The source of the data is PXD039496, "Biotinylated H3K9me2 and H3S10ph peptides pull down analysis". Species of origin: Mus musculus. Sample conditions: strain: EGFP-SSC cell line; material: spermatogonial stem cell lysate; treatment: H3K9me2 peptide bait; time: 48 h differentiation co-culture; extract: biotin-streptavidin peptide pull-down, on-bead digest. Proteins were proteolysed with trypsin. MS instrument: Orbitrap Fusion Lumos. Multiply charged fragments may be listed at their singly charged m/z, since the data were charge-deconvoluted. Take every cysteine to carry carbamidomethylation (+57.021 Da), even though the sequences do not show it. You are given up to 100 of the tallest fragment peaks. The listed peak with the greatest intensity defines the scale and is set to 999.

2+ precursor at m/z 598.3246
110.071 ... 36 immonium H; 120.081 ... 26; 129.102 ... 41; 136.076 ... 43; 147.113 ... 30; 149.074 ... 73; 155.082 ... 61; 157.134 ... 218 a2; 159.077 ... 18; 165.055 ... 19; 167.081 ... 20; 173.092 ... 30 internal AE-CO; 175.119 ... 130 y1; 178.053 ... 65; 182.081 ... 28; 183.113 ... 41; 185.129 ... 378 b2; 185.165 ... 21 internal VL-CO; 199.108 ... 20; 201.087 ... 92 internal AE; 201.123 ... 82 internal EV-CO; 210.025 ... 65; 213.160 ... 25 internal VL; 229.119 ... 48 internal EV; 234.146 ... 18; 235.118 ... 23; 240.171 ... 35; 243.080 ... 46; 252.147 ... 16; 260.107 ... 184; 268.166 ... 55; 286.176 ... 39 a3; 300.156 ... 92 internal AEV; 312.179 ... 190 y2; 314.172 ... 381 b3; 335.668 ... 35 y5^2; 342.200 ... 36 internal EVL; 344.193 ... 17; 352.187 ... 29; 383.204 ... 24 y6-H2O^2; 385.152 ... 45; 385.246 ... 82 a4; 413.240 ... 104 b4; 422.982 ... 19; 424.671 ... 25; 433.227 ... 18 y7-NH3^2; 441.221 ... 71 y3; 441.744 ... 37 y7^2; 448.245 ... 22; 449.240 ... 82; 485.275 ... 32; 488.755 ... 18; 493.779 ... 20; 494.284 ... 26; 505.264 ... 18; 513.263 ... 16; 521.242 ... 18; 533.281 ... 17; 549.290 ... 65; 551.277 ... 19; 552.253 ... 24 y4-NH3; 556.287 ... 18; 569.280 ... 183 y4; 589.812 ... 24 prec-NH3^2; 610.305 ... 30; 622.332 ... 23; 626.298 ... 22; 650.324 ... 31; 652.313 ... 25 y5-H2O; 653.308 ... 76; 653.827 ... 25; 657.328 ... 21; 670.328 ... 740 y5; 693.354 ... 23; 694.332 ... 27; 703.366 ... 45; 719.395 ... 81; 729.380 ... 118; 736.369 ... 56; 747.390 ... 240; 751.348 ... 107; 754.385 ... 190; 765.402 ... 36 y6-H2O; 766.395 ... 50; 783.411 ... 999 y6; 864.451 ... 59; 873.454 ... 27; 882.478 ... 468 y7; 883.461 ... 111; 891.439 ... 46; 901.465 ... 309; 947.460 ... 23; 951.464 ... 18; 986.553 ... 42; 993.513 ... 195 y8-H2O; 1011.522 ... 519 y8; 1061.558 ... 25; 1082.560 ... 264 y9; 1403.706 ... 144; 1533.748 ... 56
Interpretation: LAEVLTQEHR
Estimated probability: 99%
Modifications: none
Chemical formula: C51H86N16O17
Matched intensity: 62%
Backbone bonds with an ion: 9 of 9
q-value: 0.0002
Organism: Mus musculus
Stretches of unproven order: none